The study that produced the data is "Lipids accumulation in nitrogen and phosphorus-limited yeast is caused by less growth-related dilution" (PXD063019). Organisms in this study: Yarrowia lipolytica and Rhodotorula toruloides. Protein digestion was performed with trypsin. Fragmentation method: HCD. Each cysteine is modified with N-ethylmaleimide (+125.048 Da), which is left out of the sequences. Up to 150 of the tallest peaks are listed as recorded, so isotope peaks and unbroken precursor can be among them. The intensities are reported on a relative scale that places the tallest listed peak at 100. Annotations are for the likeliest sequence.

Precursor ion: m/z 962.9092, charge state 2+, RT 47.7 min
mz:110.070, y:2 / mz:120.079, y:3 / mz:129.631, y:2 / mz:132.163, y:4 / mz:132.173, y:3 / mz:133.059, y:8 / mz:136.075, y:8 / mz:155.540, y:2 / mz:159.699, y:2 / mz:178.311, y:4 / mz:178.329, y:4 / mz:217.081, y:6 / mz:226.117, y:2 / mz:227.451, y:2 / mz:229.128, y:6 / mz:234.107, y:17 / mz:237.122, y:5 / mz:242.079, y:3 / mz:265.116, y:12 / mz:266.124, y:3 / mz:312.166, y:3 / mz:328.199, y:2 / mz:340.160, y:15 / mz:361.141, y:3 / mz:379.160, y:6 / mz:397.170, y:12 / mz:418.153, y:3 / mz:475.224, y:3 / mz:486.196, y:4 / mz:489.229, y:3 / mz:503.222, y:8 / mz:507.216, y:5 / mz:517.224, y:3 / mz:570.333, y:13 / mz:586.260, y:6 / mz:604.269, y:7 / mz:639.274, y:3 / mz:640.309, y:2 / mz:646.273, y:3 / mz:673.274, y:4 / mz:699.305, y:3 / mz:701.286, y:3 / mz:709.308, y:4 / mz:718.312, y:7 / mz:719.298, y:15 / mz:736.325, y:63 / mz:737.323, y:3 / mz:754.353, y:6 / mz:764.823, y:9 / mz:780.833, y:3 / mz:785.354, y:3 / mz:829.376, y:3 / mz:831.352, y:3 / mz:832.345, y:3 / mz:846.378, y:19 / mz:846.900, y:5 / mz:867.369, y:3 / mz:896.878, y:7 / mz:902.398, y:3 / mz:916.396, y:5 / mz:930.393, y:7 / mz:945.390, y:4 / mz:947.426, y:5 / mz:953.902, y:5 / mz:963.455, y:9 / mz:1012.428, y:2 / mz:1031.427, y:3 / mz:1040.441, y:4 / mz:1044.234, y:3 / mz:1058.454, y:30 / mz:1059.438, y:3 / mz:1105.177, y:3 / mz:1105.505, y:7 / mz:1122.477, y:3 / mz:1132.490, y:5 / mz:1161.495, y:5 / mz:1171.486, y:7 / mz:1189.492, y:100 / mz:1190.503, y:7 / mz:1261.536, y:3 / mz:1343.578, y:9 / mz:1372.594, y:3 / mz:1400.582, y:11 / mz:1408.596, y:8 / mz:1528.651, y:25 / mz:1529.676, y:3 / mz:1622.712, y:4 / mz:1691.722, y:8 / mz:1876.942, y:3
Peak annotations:
133.06 → y1 +N
234.11 → y2 +T
397.17 → y3 +Y
639.27 → y6 +GGQ
736.33 → y7 +P
867.37 → y8 +M
1132.49 → y10 +HQ
1261.54 → y11 +E
1408.60 → y12 +F
361.14 → b4
418.15 → b5 +G
517.22 → b6 +V
930.39 → b9 +FEH
1058.45 → b10 +Q
1189.49 → b11 +M
1343.58 → b13 +PG
1400.58 → b14 +G
1528.65 → b15 +Q
764.82 → b15++
1691.72 → b16 +Y
896.88 → b17++ +T
217.08 → y2-NH3
379.16 → y3-H2O
507.22 → y4-H2O
718.31 → y7-H2O
719.30 → y7-NH3
646.27 → b7-H2O
1040.44 → b10-H2O
1171.49 → b11-H2O
489.23 → a6
902.40 → a9
1161.50 → a11
1372.59 → a14
953.90 → precursor-H2O++
237.12 → internal-YT-CO
265.12 → internal-YT
266.12 → internal-HQ
340.16 → internal-PGGQ
503.22 → internal-PGGQY
604.27 → internal-PGGQYT
110.07 → imm. H
120.08 → imm. F
136.08 → imm. Y
737.32 → y7 isotope
1190.50 → b11 isotope
Match: ASDSGVFEHQMPGGQYTN
Match confidence: 99%
Mods: none | Theoretical neutral mass: 1923.8057 Da | Matched intensity: 72% | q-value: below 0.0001 | Observed mass: 1923.804 Da | Peptide ends: one end was not made by the enzyme